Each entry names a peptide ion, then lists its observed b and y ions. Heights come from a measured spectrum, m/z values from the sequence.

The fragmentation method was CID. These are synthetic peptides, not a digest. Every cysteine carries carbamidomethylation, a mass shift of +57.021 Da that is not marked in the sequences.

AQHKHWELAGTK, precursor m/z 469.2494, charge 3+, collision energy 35
603.823  999 (y10 2+)
402.716  307 (y7 2+)
630.318  217 (b11 2+)
459.222  216 (b7 2+)
394.701  215 (b6 2+)
535.293  172 (y9 2+)
489.303  148 (y5)
618.346  131 (y6)
804.425  95 (y7)
941.484  89 (y8)
200.103  86 (b2)
376.219  82 (y4)
337.162  81 (b3)
515.765  63 (b8 2+)
551.283  56 (b9 2+)
248.160  46 (y2)
301.662  44 (b5 2+)
602.316  32 (b5)
579.794  31 (b10 2+)
305.182  30 (y3)
147.113  29 (y1)
169.085  8 (b3 2+)
233.132  8 (b4 2+)
788.395  7 (b6)
245.155  7 (y5 2+)
917.438  4 (b7)
465.257  4 (b4)
1069.579  2 (y9)
153.095  1 (y3 2+)
1030.522  1 (b8)

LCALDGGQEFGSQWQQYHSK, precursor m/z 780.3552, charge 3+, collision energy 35
1033.472  999 (y18 2+)
941.411  718 (y16 2+)
762.847  435 (y12 2+)
997.953  266 (y17 2+)
345.159  144 (b3)
883.898  114 (y15 2+)
573.270  94 (b5)
274.122  88 (b2)
1113.487  74 (y19 2+)
458.243  61 (b4)
698.326  49 (y11 2+)
855.387  40 (y14 2+)
534.267  35 (y4)
596.281  33 (y9 2+)
687.313  33 (b7)
826.876  30 (y13 2+)
1104.522  29 (y8)
1395.644  27 (y11)
630.292  26 (b6)
790.384  22 (y6)
1248.576  22 (y10)
976.464  20 (y7)
944.414  18 (b9)
1148.504  17 (b11)
662.326  15 (y5)
371.204  15 (y3)
815.372  12 (b8)
1191.554  12 (y9)
234.145  10 (y2)
267.637  9 (y4 2+)
1091.483  9 (b10)
1549.674  5 (b14)

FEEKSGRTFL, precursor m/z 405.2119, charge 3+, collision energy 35
469.259  999 (y8 2+)
533.780  558 (y9 2+)
541.767  458 (b9 2+)
277.118  294 (b2)
534.256  258 (b4)
340.690  135 (y6 2+)
339.658  99 (b6 2+)
132.102  97 (y1)
678.309  80 (b6)
680.373  72 (y6)
468.233  36 (b8 2+)
593.341  35 (y5)
279.170  19 (y2)
417.709  15 (b7 2+)
267.632  12 (b4 2+)
380.218  11 (y3)
297.174  10 (y5 2+)
311.148  9 (b5 2+)
808.468  6 (y7)
536.319  6 (y4)
404.737  2 (y7 2+)
621.288  2 (b5)
935.458  2 (b8)
834.410  1 (b7)
937.510  1 (y8)

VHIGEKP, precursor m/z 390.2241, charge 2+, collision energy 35
543.314  999 (y5)
237.135  753 (b2)
664.378  678 (b6)
340.690  515 (y6 2+)
350.219  374 (b3)
430.230  346 (y4)
536.283  238 (b5)
116.071  147 (y1)
244.166  34 (y2)
332.692  33 (b6 2+)
373.208  32 (y3)
407.240  23 (b4)
680.373  17 (y6)
272.160  1 (y5 2+)

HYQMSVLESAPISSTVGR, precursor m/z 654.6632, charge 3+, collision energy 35
816.390  999 (b15 2+)
816.457  999 (y8)
408.732  384 (y8 2+)
1146.525  129 (b10)
494.731  123 (b8 2+)
538.247  109 (b9 2+)
606.321  101 (y6)
519.289  79 (y5)
608.830  79 (y12 2+)
894.435  57 (b17 2+)
430.210  56 (b7 2+)
746.329  50 (b6)
432.257  42 (y4)
859.413  36 (b7)
560.229  36 (b4)
678.834  33 (b12 2+)
887.495  32 (y9)
912.962  31 (y17 2+)
444.251  30 (y9 2+)
622.292  27 (b11 2+)
974.527  26 (y10)
331.209  22 (y3)
988.456  22 (b8)
552.288  20 (y11 2+)
232.140  19 (y2)
647.261  16 (b5)
719.405  16 (y7)
1103.569  14 (y11)
1075.488  11 (b9)
487.767  9 (y10 2+)
373.668  8 (b6 2+)
429.188  7 (b3)
360.206  6 (y7 2+)
831.430  3 (y16 2+)
301.130  2 (b2)
215.098  2 (b3 2+)
1216.653  1 (y12)
658.364  1 (y13 2+)
324.134  1 (b5 2+)
260.148  1 (y5 2+)